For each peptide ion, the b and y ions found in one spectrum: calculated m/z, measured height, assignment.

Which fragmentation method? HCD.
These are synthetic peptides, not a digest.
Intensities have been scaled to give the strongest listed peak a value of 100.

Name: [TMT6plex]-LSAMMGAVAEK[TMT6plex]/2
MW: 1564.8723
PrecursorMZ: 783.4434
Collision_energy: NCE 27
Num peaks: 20
343.254 89 b1
376.276 100 y1
430.286 37 b2
501.323 49 b3
505.318 42 y2
576.355 70 y3
632.364 70 b4
675.424 44 y4
746.461 22 y5
763.404 69 b5
803.482 91 y6
820.426 26 b6
891.463 40 b7
934.523 43 y7
990.531 41 b8
1061.568 18 b9
1065.563 28 y8
1136.600 14 y9
1190.611 24 b10
1223.633 40 y10

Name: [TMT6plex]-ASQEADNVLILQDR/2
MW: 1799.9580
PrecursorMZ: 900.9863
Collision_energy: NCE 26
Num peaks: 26
175.119 97 y1
290.146 8 y2
301.207 46 b1
388.239 19 b2
418.204 14 y3
516.298 19 b3
531.289 30 y4
644.373 16 y5
645.341 38 b4
716.378 14 b5
757.457 16 y6
831.405 100 b6
856.525 5 y7
945.448 22 b7
970.568 92 y8
1044.516 32 b8
1085.595 11 y9
1156.632 32 y10
1157.600 46 b9
1270.684 38 b10
1285.675 16 y11
1383.768 14 b11
1413.733 8 y12
1500.765 32 y13
1511.827 3 b12
1626.854 38 b13

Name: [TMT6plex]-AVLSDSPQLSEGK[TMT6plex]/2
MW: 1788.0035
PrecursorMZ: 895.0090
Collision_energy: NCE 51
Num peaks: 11
301.207 100 b1
376.276 5 y1
400.276 41 b2
433.297 10 y2
513.360 13 b3
562.340 2 y3
600.392 4 b4
649.372 3 y4
715.419 17 b5
762.456 1 y5
802.451 2 b6

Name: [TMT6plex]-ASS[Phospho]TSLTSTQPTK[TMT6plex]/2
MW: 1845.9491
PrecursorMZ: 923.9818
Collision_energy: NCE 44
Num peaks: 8
301.207 76 b1
376.276 88 y1
388.239 32 b2
477.323 24 y2
574.376 100 y3
803.482 5 y5
890.514 5 y6
991.562 4 y7

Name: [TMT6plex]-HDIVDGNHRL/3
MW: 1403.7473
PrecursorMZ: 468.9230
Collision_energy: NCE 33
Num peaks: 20
132.102 2 y1
184.118 3 b1(2+)
213.135 5 y3(2+)
241.632 32 b2(2+)
270.156 2 y4(2+)
288.203 4 y2
298.174 18 b3(2+)
298.667 18 y5(2+)
356.180 9 y6(2+)
367.229 14 b1
405.221 4 b5(2+)
405.714 8 y7(2+)
425.262 9 y3
482.256 100 b2
539.305 6 y4
595.340 48 b3
596.326 53 y5
711.353 61 y6
809.435 6 b5
810.422 22 y7